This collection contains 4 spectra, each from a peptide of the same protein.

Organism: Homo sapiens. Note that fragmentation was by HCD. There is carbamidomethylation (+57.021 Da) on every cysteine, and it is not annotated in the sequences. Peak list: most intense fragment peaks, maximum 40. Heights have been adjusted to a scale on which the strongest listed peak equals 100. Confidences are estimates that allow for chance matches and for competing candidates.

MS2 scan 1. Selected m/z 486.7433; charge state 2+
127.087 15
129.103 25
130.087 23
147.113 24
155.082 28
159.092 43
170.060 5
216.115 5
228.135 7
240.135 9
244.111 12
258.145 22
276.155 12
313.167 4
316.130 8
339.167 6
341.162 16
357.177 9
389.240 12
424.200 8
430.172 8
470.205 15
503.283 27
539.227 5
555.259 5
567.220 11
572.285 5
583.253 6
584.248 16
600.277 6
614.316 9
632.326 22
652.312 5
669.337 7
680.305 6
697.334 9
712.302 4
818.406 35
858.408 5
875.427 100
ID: PGWENLEK
Probability correct: 0.99
Annotated peaks:
  127.087 a2
  129.103 y1-H2O
  130.087 y1-NH3
  147.113 y1
  155.082 b2
  159.092 W immonium
  228.135 internal-NL
  258.145 y2-H2O
  276.155 y2
  313.167 a3
  316.130 internal-WE
  339.167 internal-ENL-H2O
  341.162 b3
  357.177 internal-ENL
  389.240 y3
  430.172 internal-WEN
  470.205 b4
  503.283 y4
  567.220 b5-NH3
  584.248 b5
  614.316 y5-H2O
  632.326 y5
  669.337 a6
  680.305 b6-NH3
  697.334 b6
  818.406 y6
  858.408 y7-NH3
  875.427 y7

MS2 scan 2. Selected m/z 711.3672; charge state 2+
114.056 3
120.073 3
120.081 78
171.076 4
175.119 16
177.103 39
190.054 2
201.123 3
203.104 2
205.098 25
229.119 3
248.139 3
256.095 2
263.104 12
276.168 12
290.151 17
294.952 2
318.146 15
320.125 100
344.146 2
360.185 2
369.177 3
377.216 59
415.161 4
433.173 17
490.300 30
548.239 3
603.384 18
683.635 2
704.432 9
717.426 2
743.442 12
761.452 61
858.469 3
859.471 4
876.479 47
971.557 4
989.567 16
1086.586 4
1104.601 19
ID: (ac)-AGFDLDGTLITTR
Probability correct: 0.99
Annotated peaks:
  114.056 b1
  120.081 F immonium
  171.076 b2
  175.119 y1
  177.103 internal-GF-CO
  201.123 internal-DL-CO
  203.104 internal-TT
  205.098 internal-GF
  229.119 internal-DL
  263.104 internal-FD
  276.168 y2
  290.151 a3
  318.146 b3
  320.125 internal-GFD
  344.146 internal-DLD
  360.185 y3-NH3
  377.216 y3
  415.161 b4-H2O
  433.173 b4
  490.300 y4
  603.384 y5
  704.432 y6
  743.442 y7-H2O
  761.452 y7
  858.469 y8-H2O
  859.471 y8-H2O isotope
  876.479 y8
  971.557 y9-H2O
  989.567 y9
  1086.586 y10-H2O
  1104.601 y10

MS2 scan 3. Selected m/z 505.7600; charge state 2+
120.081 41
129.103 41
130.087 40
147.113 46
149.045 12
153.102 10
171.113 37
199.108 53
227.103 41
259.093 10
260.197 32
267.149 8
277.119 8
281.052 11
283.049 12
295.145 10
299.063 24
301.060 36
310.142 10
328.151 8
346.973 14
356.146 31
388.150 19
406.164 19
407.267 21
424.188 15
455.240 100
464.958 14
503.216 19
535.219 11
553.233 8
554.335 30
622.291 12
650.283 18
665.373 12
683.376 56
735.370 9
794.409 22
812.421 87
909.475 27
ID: TPEEFFLK
Probability correct: 0.90
Annotated peaks:
  120.081 F immonium
  129.103 y1-H2O
  130.087 y1-NH3
  147.113 y1
  171.113 a2
  199.108 b2
  227.103 internal-PE
  259.093 internal-EE
  260.197 y2
  267.149 internal-FF-CO
  277.119 internal-EF
  295.145 internal-FF
  310.142 b3-H2O
  328.151 b3
  356.146 internal-PEE
  388.150 internal-EEF-H2O
  406.164 internal-EEF
  407.267 y3
  424.188 internal-EFF
  455.240 y7++
  503.216 internal-PEEF
  553.233 internal-EEFF
  554.335 y4
  650.283 internal-PEEFF
  665.373 y5-H2O
  683.376 y5
  794.409 y6-H2O
  812.421 y6
  909.475 y7

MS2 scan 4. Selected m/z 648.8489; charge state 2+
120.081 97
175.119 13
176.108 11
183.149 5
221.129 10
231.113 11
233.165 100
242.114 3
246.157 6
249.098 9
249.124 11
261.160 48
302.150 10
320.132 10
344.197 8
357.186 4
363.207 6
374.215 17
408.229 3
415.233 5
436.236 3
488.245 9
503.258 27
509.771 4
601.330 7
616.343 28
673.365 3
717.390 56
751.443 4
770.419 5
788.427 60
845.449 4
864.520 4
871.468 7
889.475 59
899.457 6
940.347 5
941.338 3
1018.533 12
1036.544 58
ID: FLFTATLEQAR
Probability correct: 0.99
Annotated peaks:
  120.081 F immonium
  175.119 y1
  221.129 internal-FT-CO
  231.113 internal-FT-H2O
  233.165 a2
  246.157 y2
  249.124 internal-FT
  261.160 b2
  357.186 y3-NH3
  374.215 y3
  408.229 b3
  436.236 y8-H2O++
  503.258 y4
  509.771 y9-H2O++
  616.343 y5
  717.390 y6
  770.419 y7-H2O
  788.427 y7
  871.468 y8-H2O
  889.475 y8
  1018.533 y9-H2O
  1036.544 y9

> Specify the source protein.
Bifunctional polynucleotide phosphatase/kinase (PNKP, Q96T60).

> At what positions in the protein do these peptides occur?
PGWENLEK (145-152), AGFDLDGTLITTR (168-180), TPEEFFLK (323-330), FLFTATLEQAR (448-458).

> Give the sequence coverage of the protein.
Covered: 40 of 521 residues = 8%.